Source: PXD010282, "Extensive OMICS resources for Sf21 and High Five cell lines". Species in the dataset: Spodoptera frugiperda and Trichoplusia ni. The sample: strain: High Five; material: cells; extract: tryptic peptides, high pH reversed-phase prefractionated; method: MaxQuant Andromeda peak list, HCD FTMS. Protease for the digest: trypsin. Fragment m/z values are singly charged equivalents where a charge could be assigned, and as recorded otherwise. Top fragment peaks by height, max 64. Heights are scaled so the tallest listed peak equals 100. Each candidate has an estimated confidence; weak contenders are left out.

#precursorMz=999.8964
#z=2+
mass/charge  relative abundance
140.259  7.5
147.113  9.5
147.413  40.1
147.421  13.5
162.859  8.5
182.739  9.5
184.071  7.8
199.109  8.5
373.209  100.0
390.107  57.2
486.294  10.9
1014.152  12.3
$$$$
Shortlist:
#1 C(+57.02)NDMADNC(+57.02)GMC(+57.02)LALPEK | 0.90
Elemental formula: C77H127N23O29S5; Theoretical neutral mass: 1997.7774 Da; Mass error: +0.4 ppm; Matched intensity: 62%; Bonds covered: 4 of 16; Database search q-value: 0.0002; Neutral mass: 1997.778 Da
Fragment assignments: 373.209 (y3), 390.107 (b3), 486.294 (y4), 147.113 (y1)